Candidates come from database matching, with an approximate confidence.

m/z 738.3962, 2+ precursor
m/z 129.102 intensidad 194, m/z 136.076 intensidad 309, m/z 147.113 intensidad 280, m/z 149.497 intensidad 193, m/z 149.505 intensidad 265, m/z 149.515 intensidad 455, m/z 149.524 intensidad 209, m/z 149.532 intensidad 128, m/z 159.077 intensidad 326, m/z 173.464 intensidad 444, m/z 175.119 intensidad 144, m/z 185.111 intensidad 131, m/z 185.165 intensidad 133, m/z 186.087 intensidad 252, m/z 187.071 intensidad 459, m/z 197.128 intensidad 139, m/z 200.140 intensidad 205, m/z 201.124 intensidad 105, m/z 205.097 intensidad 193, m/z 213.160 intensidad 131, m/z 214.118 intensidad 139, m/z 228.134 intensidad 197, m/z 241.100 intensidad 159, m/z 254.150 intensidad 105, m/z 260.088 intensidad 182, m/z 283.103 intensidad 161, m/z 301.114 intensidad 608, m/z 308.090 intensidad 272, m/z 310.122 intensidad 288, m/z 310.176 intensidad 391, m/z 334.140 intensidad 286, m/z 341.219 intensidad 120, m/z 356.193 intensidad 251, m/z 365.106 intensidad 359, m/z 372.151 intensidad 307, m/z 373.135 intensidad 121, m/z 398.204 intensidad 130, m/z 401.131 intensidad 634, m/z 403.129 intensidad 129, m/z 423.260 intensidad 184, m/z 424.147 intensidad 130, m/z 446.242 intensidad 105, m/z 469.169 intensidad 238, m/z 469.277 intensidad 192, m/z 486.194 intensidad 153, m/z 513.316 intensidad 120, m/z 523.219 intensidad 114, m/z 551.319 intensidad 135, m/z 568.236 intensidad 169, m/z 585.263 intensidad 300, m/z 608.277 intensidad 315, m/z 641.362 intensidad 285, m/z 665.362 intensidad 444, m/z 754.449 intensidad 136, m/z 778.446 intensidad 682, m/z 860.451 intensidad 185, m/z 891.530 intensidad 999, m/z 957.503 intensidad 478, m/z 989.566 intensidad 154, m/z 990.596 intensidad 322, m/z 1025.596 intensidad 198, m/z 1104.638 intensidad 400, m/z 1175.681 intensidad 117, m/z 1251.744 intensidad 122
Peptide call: DANANVILNQLYK
Confidence: 0.99
Modified residues: none; Molecular formula: C65H106N18O21; Calculated monoisotopic mass: 1474.7780 Da; Share of listed intensity explained: 54%; Observed mass: 1474.778 Da
Fragment matches:
129.102  y1-H2O
136.076  imm. Y
147.113  y1
159.077  a2
185.165  int(VI-CO)
186.087  int(AN)
187.071  b2
200.140  int(LN-CO)
213.160  int(VI)
214.118  int(NV)
228.134  int(LN)
283.103  b3-H2O
301.114  b3
310.176  y2
341.219  int(ILN)
356.193  int(LNQ)
372.151  b4
423.260  y3
469.169  b5-NH3
469.277  int(ILNQ)
486.194  b5
551.319  y4
568.236  b6-NH3
585.263  b6
665.362  y5
778.446  y6
891.530  y7
990.596  y8
1104.638  y9
1175.681  y10

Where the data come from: Enzymatic digestion was performed using trypsin. For these measurements the instrument was Orbitrap Fusion and fragmentation was done by HCD.